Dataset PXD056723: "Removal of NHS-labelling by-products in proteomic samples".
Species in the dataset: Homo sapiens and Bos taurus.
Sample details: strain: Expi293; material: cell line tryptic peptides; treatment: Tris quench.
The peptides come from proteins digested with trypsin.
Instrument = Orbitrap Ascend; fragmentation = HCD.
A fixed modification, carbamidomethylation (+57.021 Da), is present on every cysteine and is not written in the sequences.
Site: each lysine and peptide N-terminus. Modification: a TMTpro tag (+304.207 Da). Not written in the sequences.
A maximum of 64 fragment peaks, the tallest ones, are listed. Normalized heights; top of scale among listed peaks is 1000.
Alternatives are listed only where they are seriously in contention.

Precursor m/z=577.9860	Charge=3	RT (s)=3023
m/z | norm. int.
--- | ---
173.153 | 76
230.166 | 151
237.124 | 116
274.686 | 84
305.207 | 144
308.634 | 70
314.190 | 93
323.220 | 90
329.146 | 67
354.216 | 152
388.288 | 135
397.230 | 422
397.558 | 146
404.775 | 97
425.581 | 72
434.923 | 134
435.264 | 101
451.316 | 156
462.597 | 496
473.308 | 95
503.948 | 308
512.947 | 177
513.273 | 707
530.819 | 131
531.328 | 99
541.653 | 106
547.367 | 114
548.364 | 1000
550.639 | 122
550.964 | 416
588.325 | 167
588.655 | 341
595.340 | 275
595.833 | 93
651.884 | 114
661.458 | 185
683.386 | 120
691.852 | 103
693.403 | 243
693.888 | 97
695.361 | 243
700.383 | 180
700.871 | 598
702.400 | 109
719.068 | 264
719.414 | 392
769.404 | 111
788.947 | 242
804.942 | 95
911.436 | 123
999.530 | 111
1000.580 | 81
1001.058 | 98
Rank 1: AKHDELTYF
Estimated probability: 0.90
Monoisotopic mass: 1730.9489 Da
Precursor mass error: -7.3 ppm
Matched intensity: 12%
Bond coverage: 6 of 8
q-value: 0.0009
Stretches of unproven order: A1-K2, Y8-F9
Fragment assignments: 329.146 y2, 404.775 b2(2+), 473.308 b3(2+), 530.819 b4(2+), 595.340 b5(2+), 651.884 b6(2+), 693.403 b7-H2O(2+), 693.888 b7-NH3(2+), 702.400 b7(2+)